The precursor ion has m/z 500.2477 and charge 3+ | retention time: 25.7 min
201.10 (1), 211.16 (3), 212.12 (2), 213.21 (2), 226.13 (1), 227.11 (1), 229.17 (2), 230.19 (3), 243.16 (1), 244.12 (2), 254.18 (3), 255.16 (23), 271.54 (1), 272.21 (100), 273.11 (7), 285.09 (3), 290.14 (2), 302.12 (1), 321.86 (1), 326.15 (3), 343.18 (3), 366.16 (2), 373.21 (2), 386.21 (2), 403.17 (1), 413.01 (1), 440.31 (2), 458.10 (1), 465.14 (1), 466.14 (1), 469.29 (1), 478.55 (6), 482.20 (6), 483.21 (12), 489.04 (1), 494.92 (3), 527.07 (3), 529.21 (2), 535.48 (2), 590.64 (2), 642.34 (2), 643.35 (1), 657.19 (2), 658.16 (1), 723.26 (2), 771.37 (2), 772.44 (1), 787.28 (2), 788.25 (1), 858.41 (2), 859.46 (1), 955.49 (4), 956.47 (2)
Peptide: WDQNPSELRPEK 0.90
PTMs: none | Chemical formula: C65H99N19O22 | Calculated mass: 1497.7212 Da | Precursor error: +0.0 ppm | Cleavages seen: 4 of 11 | Protein match: 3-isopropylmalate dehydrogenase (leuB, P05645) | Protein positions: 79-90 | Taxon: Bacillus subtilis | Neutral mass: 1497.721 Da
Assigned peaks: y5 = 642.34 | y6 = 771.37 | y7 = 858.41 | y8 = 955.49 | y8 2+ = 478.55 | y7 13C = 859.46 | y8 13C = 956.47

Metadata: Sample species: Bacillus subtilis subsp. subtilis NCIB 3610 = ATCC 6051 = DSM 10. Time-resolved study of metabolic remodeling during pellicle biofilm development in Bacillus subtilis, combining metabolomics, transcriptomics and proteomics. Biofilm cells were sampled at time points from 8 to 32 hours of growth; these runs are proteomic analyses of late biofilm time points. Sample conditions: strain: NCIB 3610; material: pellicle biofilm cells; time: 28 h. Digestion protease: trypsin. The spectra were recorded with HCD fragmentation. MS2 resolution: low (0.5 m/z tolerance).